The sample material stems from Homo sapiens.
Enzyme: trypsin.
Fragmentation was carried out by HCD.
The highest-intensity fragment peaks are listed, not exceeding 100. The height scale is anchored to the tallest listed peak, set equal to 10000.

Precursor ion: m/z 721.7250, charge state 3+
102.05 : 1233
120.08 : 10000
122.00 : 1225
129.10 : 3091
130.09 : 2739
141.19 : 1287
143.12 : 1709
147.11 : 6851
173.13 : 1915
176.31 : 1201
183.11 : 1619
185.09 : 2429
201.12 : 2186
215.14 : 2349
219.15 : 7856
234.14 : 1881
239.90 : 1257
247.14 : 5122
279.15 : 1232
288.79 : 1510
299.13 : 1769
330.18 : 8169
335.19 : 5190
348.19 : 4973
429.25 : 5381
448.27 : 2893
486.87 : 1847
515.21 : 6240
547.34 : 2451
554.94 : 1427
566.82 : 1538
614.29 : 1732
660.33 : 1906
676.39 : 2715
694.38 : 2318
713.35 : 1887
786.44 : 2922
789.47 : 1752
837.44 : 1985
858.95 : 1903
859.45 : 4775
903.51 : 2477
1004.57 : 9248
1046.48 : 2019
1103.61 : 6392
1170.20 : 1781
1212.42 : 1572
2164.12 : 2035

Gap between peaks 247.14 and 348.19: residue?
The gap is 101.05, which matches threonine (T), residue mass 101.05.

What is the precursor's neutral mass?
The expression (m/z − 1.00728) × 3 evaluates to 2162.153 Da.

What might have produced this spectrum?
FVTVPSSNEVVTNLEVLTSK
How sure: high, 99%

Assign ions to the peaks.
- y1, 147.11
- y2, 234.14
- y3, 335.19
- y4, 448.27
- y5, 547.34
- y6, 676.39
- y7, 789.47
- y8, 903.51
- y9, 1004.57
- y10, 1103.61
- y16 2+, 858.95
- b2, 247.14
- b3, 348.19
- y1-H2O, 129.10
- y1-NH3, 130.09
- b3-H2O, 330.18
- b4-H2O, 429.25
- a2, 219.15
- VT-CO internal, 173.13
- VT-H2O internal, 183.11
- PS internal, 185.09
- VT internal, 201.12
- LT internal, 215.14
- PSSNE internal, 515.21
- E immonium, 102.05
- F immonium, 120.08

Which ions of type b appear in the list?
b2 and b3.

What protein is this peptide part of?
Spatacsin (SPG11, Q96JI7), residues 1964 to 1983.

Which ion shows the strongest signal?
At m/z 120.08 the ion is F immonium, which denotes the immonium ion of phenylalanine.

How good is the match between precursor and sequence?
Since the calculated m/z is 721.7230, the error works out to +2.8 ppm.